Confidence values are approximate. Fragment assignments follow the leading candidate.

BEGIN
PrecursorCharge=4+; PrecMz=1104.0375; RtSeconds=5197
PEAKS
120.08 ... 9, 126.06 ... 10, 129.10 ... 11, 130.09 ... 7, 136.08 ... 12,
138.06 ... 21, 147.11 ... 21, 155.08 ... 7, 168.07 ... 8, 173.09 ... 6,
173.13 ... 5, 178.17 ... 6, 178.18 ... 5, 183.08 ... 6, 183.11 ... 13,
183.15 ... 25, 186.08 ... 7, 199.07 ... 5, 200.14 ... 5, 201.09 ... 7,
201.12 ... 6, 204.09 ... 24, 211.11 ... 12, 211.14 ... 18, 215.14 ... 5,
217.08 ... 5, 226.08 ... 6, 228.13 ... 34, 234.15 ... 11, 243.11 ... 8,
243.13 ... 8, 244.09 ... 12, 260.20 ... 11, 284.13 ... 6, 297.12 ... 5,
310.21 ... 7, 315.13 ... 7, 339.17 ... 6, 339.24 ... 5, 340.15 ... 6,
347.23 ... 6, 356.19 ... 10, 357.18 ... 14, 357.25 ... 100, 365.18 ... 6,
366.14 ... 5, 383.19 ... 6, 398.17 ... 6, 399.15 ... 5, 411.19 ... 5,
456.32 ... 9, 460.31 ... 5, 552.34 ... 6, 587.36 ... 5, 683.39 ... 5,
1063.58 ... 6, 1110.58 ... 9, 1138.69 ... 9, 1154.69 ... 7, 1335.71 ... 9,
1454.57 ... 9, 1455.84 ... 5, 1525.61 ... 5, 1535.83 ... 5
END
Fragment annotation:
120.08 → F immonium
129.10 → y1-H2O
130.09 → y1-NH3
136.08 → Y immonium
147.11 → y1
155.08 → int PG
173.09 → int AT
173.13 → int TV-CO
183.11 → int TV-H2O
183.15 → int PI-CO
199.07 → int SE-H2O
200.14 → a2
201.09 → int Q(+0.98)A
201.12 → int TV
211.11 → b2-NH3
211.14 → int PI
215.14 → int EI-CO
217.08 → int SE
228.13 → b2
243.13 → int EI
244.09 → int NQ(+0.98)
260.20 → y2
310.21 → int PIV
315.13 → int NQ(+0.98)A
339.17 → b3-H2O
339.24 → y3-H2O
340.15 → b3-NH3
357.18 → b3
357.25 → y3
411.19 → b4-NH3
456.32 → y4
552.34 → int PIVLE
587.36 → y5
683.39 → int PIVLEM
1138.69 → y10
1335.71 → b13-H2O
Matches:
1. LNQ(+0.98)ATVTSNRPGLFYGQ(+0.98)C(+57.02)SEIC(+57.02)GSNHSFM(+15.99)PIVLEMVPLK | 20%
2. LNQ(+0.98)ATVTSNRPGLFYGQC(+57.02)SEIC(+57.02)GSN(+0.98)HSFM(+15.99)PIVLEMVPLK | 10%
3. LNQ(+0.98)ATVTSN(+0.98)RPGLFYGQC(+57.02)SEIC(+57.02)GSNHSFM(+15.99)PIVLEMVPLK | 10%
4. LNQ(+0.98)ATVTSNRPGLFYGQC(+57.02)SEIC(+57.02)GSNHSFM(+15.99)PIVLEMVPLK with an M+1 precursor | 5%
Precursor neutral mass: 4412.121 Da

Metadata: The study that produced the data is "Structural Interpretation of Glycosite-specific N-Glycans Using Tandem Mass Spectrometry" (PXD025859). Proteins reduced (DTT), alkylated (iodoacetamide), trypsin digested twice, desalted on C18/HLB; intact glycopeptides enriched by Oasis MAX and/or ZIC-HILIC in different orders; some treated with exoglycosidases; LC-MS/MS on Orbitrap Fusion Lumos with stepped collision energy. The sample: organism: Mus musculus; material: brain; treatment: sialidase. Enzymatic digestion was performed using trypsin. Measured on Orbitrap Fusion Lumos (HCD).